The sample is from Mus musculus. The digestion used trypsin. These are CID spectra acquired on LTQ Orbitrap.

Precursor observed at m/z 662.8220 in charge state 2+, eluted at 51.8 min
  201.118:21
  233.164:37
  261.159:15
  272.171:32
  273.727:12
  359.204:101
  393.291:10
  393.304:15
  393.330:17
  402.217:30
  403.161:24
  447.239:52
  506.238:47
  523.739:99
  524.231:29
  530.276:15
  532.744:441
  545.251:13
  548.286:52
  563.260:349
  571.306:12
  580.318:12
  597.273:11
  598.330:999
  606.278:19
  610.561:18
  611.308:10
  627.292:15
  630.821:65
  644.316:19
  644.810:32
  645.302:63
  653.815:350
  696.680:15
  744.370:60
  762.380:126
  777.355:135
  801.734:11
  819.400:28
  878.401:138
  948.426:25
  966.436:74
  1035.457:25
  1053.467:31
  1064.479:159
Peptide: LFWTDVGM(+15.99)SPR, near certain
Chemical formula: C60H89N15O17S | Monoisotopic mass: 1323.6282 Da | Precursor error: +1.0 ppm | Cleavages seen: 8 of 10 | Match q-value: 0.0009
Fragment ions: 272.17 (y2); 359.20 (y3); 506.24 (y4); 563.26 (y5); 777.36 (y7); 878.40 (y8); 1064.48 (y9); 532.74 (y9²⁺); 606.28 (y10²⁺); 261.16 (b2); 447.24 (b3); 548.29 (b4); 762.38 (b6); 819.40 (b7); 966.44 (b8); 1053.47 (b9); 545.25 (y5-H2O); 598.33 (y6-CH4SO); 644.32 (y6-H2O); 523.74 (y9-H2O²⁺); 524.23 (y9-NH3²⁺); 597.27 (y10-H2O²⁺); 530.28 (b4-H2O); 645.30 (b5-H2O); 744.37 (b6-H2O); 948.43 (b8-H2O); 1035.46 (b9-H2O); 233.16 (a2); 630.82 (precursor-CH4SO²⁺); 653.82 (precursor-H2O²⁺); 403.16 (int. WTD)